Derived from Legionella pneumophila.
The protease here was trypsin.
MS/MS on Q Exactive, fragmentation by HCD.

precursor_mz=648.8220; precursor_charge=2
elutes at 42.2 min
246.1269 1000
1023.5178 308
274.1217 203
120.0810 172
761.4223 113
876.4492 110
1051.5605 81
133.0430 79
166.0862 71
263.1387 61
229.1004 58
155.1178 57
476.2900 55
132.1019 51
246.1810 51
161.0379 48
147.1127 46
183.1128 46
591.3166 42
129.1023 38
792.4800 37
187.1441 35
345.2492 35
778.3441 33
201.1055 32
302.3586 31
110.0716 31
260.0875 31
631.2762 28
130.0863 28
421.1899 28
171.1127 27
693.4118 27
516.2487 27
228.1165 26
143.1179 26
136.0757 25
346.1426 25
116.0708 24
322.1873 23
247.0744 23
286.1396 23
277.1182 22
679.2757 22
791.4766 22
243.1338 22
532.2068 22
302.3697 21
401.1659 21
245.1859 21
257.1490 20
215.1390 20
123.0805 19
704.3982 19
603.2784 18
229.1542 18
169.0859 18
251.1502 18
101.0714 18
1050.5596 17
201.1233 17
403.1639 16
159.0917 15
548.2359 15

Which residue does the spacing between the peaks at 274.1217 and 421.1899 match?
The residue matching the gap of 147.0682 is phenylalanine (F), residue mass 147.0684.

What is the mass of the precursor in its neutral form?
Neutral mass: 1295.629 Da; formula: (m/z − 1.00728) × 2.

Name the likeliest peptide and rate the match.
C(+57.02)IFDGIDMVVK
Estimated confidence: 99%

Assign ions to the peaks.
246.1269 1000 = a2
1023.5178 308 = y9
274.1217 203 = b2
120.0810 172 = imm(F)
761.4223 113 = y7
876.4492 110 = y8
1051.5605 81 = unknown
133.0430 79 = a1
166.0862 71 = unknown
263.1387 61 = unknown
229.1004 58 = unknown
155.1178 57 = unknown
476.2900 55 = y4
132.1019 51 = unknown
246.1810 51 = y2
161.0379 48 = unknown
147.1127 46 = y1
183.1128 46 = unknown
591.3166 42 = y5
129.1023 38 = y1-H2O
792.4800 37 = unknown
187.1441 35 = unknown
345.2492 35 = y3
778.3441 33 = unknown
201.1055 32 = unknown
302.3586 31 = unknown
110.0716 31 = unknown
260.0875 31 = unknown
631.2762 28 = unknown
130.0863 28 = y1-NH3
421.1899 28 = b3
171.1127 27 = int GI
693.4118 27 = unknown
516.2487 27 = unknown
228.1165 26 = unknown
143.1179 26 = int GI-CO
136.0757 25 = unknown
346.1426 25 = int DMV
116.0708 24 = unknown
322.1873 23 = unknown
247.0744 23 = int DM
286.1396 23 = int DGI
277.1182 22 = unknown
679.2757 22 = unknown
791.4766 22 = unknown
243.1338 22 = unknown
532.2068 22 = unknown
302.3697 21 = unknown
401.1659 21 = int DGID
245.1859 21 = unknown
257.1490 20 = unknown
215.1390 20 = unknown
123.0805 19 = unknown
704.3982 19 = y6
603.2784 18 = unknown
229.1542 18 = y2-NH3
169.0859 18 = unknown
251.1502 18 = unknown
101.0714 18 = unknown
1050.5596 17 = unknown
201.1233 17 = unknown
403.1639 16 = unknown
159.0917 15 = unknown
548.2359 15 = unknown

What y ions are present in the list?
y1, y2, y3, y4, y5, y6, y7, y8 and y9.

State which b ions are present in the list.
b2 and b3.

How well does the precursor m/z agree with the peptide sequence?
The error is +3.1 ppm, given a calculated m/z of 648.8200.

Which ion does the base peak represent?
Ion a2 is the peak at m/z 246.1269: the first 2 residues (CI), charge 1+, minus CO.